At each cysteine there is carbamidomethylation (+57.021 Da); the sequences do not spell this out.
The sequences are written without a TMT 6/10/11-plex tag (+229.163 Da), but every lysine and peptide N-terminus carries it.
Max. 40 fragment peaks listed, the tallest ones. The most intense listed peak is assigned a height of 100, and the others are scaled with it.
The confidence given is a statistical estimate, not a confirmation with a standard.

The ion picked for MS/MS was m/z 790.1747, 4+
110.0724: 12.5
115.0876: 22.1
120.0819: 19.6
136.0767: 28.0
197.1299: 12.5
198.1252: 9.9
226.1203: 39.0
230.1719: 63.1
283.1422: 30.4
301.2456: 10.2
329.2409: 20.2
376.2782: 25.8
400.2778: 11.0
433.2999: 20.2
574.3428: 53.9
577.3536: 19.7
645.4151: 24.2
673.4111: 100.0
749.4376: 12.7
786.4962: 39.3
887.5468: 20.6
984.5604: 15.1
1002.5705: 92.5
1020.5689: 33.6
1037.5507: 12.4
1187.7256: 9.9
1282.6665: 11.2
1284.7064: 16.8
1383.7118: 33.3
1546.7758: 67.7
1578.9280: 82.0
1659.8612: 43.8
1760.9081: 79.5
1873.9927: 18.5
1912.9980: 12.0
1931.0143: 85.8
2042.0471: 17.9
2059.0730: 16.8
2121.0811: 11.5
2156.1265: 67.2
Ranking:
#1 VTSGVLTDPQGLTLYTFDRDTAGSGK, 99%
Formula: C133[13C]8H227N33[15N]2O46
Calculated mass: 3156.6709 Da
Intensity explained: 87%
Bonds covered: 19 of 25
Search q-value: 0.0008
Observed mass: 3156.670 Da
Fragment matches:
110.0724: 12.5 <unknown>
115.0876: 22.1 <unknown>
120.0819: 19.6 <Imm-F>
136.0767: 28.0 <Imm-Y>
197.1299: 12.5 <unknown>
198.1252: 9.9 <int(PQ-28)>
226.1203: 39.0 <int(PQ)>
230.1719: 63.1 <cleaved tag>
283.1422: 30.4 <int(PQG)>
301.2456: 10.2 <a1>
329.2409: 20.2 <b1>
376.2782: 25.8 <y1>
400.2778: 11.0 <unknown>
433.2999: 20.2 <y2>
574.3428: 53.9 <b4>
577.3536: 19.7 <y4>
645.4151: 24.2 <a5>
673.4111: 100.0 <b5>
749.4376: 12.7 <y6>
786.4962: 39.3 <b6>
887.5468: 20.6 <b7>
984.5604: 15.1 <b8-18>
1002.5705: 92.5 <b8>
1020.5689: 33.6 <y8>
1037.5507: 12.4 <unknown>
1187.7256: 9.9 <unknown>
1282.6665: 11.2 <y10>
1284.7064: 16.8 <b11>
1383.7118: 33.3 <y11>
1546.7758: 67.7 <y12>
1578.9280: 82.0 <unknown>
1659.8612: 43.8 <y13>
1760.9081: 79.5 <y14>
1873.9927: 18.5 <y15>
1912.9980: 12.0 <y16-18>
1931.0143: 85.8 <y16>
2042.0471: 17.9 <y17-17>
2059.0730: 16.8 <y17>
2121.0811: 11.5 <unknown>
2156.1265: 67.2 <y18>

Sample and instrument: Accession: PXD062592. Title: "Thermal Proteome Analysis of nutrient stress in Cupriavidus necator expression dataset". Species sampled: Cupriavidus necator H16. Digestion enzyme: trypsin. MS instrument: Q Exactive. Charge deconvolution was applied to those fragments whose charge was readable.